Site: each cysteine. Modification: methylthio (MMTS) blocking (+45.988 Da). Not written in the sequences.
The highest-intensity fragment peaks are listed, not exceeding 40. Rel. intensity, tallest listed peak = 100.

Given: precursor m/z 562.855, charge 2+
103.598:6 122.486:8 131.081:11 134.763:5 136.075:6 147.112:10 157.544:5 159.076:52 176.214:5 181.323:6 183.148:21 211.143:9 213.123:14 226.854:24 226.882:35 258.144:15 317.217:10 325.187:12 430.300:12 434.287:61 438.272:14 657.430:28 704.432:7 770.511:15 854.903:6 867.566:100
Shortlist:
1) SAVPLNLIGLK (99%)
Chemical formula: C52H93N13O14
Calculated mass: 1123.6965 Da
Intensity explained: 75%
Cleavages seen: 7 of 10
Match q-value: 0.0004
Termini: one end was not made by the enzyme
Ions assigned: 131.08: a2; 147.11: y1; 159.08: b2; 183.15: internal PL-CO; 211.14: internal PL; 258.14: b3; 317.22: y3; 325.19: internal PLN; 430.30: y4; 434.29: y8^2; 438.27: internal PLNL; 657.43: y6; 770.51: y7; 867.57: y8

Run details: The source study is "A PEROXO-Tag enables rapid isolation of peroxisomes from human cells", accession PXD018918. Source species: Homo sapiens. The study introduces a peroxisome-targeted 3XHA epitope tag (PEROXO-Tag) and an anti-HA immunoprecipitation workflow for rapid isolation of peroxisomes from HEK293T cells, characterised by proteomics. The sample: strain: HEK293T; material: whole-cell lysate; extract: none (whole-cell digest); pool: Control-PEROXO and HA-PEROXO cells combined, high pH fractionated. Proteins were proteolysed with trypsin. Data acquired on Q Exactive HF-X.